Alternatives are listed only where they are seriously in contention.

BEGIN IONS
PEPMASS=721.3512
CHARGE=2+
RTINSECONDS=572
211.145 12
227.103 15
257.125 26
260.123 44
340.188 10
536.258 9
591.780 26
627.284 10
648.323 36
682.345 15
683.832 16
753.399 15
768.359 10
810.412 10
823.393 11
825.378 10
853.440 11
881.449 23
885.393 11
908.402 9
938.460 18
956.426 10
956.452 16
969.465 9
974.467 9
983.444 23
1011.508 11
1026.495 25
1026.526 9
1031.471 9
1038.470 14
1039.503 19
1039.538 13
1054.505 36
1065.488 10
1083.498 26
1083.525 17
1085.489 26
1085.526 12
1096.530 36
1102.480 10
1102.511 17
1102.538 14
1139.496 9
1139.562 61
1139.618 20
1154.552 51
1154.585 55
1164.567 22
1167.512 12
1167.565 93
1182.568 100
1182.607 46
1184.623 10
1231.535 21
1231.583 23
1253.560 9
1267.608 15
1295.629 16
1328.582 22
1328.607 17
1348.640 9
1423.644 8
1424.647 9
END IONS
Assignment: LPEADRAGAGTGAQAG
Assignment confidence: confident
Alternatives: none
PTMs: none; Molecular formula: C58H96N20O23; Calculated mass: 1440.6957 Da; Bond coverage: 14 of 15; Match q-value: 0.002; Protein: LysM and putative peptidoglycan-binding domain-containing protein 4 (LYSMD4, Q5XG99); Taxon: Homo sapiens; Stretches of unproven order: D5-R6
Fragment ions: 1167.565: b13, 1139.562: a13, 648.323: b14 2+, 1096.530: b12, 257.125: y3-H2O, 1085.489: y13-NH3, 1231.583: y14, 881.449: b9, 1039.503: b11, 938.460: b10, 1102.511: y13, 1328.607: y15, 683.832: b15 2+, 1295.629: b14, 753.399: b7, 682.345: b6, 211.145: b2, 1011.508: a11, 853.440: a9, 340.188: b3, 810.412: b8, 1031.471: y12, 1348.640: b15-H2O

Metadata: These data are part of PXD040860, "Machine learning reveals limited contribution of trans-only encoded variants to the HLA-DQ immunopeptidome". The sample originates from Homo sapiens. Experimental condition: run type: fraction series; strain: IHW09090; material: HLA-homozygous B lymphoblastoid cells; medium: RPMI with 15% fetal bovine serum and sodium pyruvate; extract: HLA-DQ-bound peptides (SPVL3 antibody affinity eluate); fraction: RP-HPLC fraction 15. Enzyme: none (no digestion step). Acquisition was done on TripleTOF 5600.